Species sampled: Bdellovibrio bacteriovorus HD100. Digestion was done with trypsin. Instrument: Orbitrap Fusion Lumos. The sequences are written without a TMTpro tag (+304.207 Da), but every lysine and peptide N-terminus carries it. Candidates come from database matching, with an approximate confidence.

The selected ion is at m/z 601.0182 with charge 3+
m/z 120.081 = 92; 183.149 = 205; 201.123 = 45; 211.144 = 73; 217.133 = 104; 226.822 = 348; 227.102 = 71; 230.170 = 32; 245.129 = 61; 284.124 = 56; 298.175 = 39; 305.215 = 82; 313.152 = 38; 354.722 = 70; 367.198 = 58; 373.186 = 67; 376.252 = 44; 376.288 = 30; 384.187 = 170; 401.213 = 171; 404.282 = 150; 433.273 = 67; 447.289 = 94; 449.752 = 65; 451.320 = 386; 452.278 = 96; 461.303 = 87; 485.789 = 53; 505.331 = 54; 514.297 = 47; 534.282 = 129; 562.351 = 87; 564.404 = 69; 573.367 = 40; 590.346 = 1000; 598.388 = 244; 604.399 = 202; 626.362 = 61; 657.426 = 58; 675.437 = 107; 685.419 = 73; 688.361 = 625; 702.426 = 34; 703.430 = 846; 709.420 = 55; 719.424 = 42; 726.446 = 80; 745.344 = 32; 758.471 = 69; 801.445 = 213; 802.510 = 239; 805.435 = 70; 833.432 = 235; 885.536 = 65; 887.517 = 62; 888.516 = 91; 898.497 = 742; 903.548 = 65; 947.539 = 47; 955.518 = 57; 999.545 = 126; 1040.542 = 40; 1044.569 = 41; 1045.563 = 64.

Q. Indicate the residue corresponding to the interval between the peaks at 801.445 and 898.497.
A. The observed gap, 97.052, agrees with the residue mass of proline (P), 97.053.

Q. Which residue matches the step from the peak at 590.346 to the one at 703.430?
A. They sit 113.084 apart, and that matches leucine or isoleucine (L/I) (residue mass 113.084).

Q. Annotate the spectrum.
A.
y3	401.213
y4	514.297
y6	688.361
y7	801.445
y8	898.497
y8++	449.752
y9	999.545
b1	404.282
b2	461.303
b3	590.346
b4	703.430
b6	903.548
y3-NH3	384.187
b4-H2O	685.419
b6-H2O	885.536
a1	376.288
a3	562.351
a4	675.437
int. PI-CO	183.149
int. VT	201.123
int. PI	211.144
int. PE	227.102
int. VTP	298.175
cleaved tag	305.215

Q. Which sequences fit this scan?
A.
* VGEIVTPISSIPER	99%

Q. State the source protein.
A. Mg2+ and Co2+ transporter (corB, Q6MP82), residues 260 to 273.

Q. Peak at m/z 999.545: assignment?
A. What appears at m/z 999.545 is y9, namely the last 9 residues (TPISSIPER), charge 1+.

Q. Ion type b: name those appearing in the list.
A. b1, b2, b3, b4 and b6.

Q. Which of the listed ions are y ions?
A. y3, y4, y6, y7, y8 and y9.